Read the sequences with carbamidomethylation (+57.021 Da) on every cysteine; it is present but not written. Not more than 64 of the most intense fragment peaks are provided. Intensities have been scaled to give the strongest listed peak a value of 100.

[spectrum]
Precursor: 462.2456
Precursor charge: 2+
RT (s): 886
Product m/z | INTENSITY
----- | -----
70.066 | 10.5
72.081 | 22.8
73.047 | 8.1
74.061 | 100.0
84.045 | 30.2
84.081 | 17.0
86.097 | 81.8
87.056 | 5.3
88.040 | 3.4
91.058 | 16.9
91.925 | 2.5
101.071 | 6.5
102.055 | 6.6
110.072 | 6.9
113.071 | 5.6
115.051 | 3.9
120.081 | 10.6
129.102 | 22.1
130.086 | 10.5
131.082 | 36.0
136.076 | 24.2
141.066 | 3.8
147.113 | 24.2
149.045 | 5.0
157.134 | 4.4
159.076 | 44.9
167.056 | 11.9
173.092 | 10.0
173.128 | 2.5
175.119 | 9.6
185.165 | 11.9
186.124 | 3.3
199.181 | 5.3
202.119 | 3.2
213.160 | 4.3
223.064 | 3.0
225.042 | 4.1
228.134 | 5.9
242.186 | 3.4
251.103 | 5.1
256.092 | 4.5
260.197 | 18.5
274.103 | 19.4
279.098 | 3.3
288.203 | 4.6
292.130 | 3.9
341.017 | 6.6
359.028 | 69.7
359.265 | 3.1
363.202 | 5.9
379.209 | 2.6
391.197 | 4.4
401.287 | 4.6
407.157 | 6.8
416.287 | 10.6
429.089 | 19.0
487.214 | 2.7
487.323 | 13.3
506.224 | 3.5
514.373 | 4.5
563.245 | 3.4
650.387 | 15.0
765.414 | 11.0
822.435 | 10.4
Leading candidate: TGN[Deamidated]YAGVIK, 99%
Modifications: deamidation on N3 | Chemical formula: C41H66N10O14 | Calculated mass: 922.4760 Da | Precursor mass error: +0.7 ppm | Intensity explained: 64% | Backbone bonds with an ion: 8 of 8 | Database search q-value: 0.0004 | Order not shown by the fragments: none
Assignments:
| m/z | ion |
|---|---|
| 72.081 | Imm-V |
| 74.061 | a1+ |
| 84.081 | Imm-K-NH3 |
| 86.097 | Imm-L/I |
| 129.102 | y1-H2O+ |
| 130.086 | y1-NH3+ |
| 131.082 | a2+ |
| 136.076 | Imm-Y |
| 141.066 | b2-H2O+ |
| 147.113 | y1+ |
| 159.076 | b2+ |
| 185.165 | internal-VI-CO |
| 213.160 | internal-VI |
| 228.134 | internal-AGV |
| 242.186 | y2-H2O+ |
| 251.103 | internal-N[Deamidated]Y-CO |
| 256.092 | b3-H2O+ |
| 260.197 | y2+ |
| 274.103 | b3+ |
| 279.098 | internal-N[Deamidated]Y |
| 292.130 | internal-YAG |
| 359.265 | y3+ |
| 391.197 | internal-YAGV |
| 407.157 | internal-GN[Deamidated]YA |
| 416.287 | y4+ |
| 487.323 | y5+ |
| 650.387 | y6+ |
| 765.414 | y7+ |
| 822.435 | y8+ |

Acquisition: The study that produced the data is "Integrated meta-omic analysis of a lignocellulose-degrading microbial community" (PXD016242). The protease used was trypsin. Which instrument and fragmentation? Q Exactive and HCD.